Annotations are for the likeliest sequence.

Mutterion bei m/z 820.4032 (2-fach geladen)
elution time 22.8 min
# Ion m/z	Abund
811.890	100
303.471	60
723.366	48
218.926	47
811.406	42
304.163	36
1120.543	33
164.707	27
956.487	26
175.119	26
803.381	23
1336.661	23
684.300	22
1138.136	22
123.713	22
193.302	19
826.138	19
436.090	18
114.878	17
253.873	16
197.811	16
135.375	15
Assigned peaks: 175.119 is y1; 304.163 is y2; 684.300 is y5; 1120.543 is y9; 956.487 is b8; 1336.661 is b11; 811.406 is parent-H2O++; 811.890 is parent-NH3++
Match: HPERPIPEHNEER
How sure: 90%
Mass error: +3.4 ppm
Explained intensity: 46%
Taxon: Drosophila melanogaster

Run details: The sample was taken from Drosophila melanogaster. The protease used was trypsin. Tandem mass spectra were obtained on Q Exactive HF by means of HCD fragmentation.